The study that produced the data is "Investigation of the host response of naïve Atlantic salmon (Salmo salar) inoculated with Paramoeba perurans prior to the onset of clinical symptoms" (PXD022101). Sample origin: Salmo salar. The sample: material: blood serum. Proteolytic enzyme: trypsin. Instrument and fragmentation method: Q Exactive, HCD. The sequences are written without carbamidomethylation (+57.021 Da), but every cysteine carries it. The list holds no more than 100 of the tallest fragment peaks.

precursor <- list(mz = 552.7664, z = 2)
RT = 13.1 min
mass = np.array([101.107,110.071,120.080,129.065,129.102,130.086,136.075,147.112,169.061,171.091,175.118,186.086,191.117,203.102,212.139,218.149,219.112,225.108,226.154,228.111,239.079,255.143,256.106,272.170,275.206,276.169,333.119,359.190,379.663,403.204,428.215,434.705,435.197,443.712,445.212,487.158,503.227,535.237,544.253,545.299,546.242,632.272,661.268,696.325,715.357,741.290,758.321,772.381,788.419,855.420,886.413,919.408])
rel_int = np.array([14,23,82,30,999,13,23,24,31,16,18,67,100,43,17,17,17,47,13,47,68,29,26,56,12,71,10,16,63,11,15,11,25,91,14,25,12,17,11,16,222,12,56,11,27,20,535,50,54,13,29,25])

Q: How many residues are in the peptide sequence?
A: Residues: 10.

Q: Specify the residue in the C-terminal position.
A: Arginine, i.e. R.

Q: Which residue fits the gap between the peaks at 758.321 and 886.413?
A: Measured gap 128.092 versus residue mass 128.095: a match to lysine (K).

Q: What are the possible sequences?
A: AFKPDGGCPR
Certainty: 0.99
Close rivals: none close

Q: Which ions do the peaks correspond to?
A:
imm K 101.107
imm F 120.080
y1+ 175.118
a2+ 191.117
b2+ 219.112
internal-KP 226.154
y2-NH3+ 255.143
y2+ 272.170
internal-FK 276.169
y7++ 379.663
y8-H2O++ 434.705
y8-NH3++ 435.197
y8++ 443.712
internal-PDGGC 487.158
p-NH3++ 544.253
y5+ 546.242
y6+ 661.268
y7-NH3+ 741.290
y7+ 758.321
y8+ 886.413

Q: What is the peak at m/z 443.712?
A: The annotation at m/z 443.712 is y8++, which stands for the last 8 residues (KPDGGCPR), charge 2+.

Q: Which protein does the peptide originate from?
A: Lectin (LOC106597314, A0A1S3QVR5), residues 172 to 181.

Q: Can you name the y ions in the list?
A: y1, y2, y5, y6, y7 and y8.

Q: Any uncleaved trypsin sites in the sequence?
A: There are none.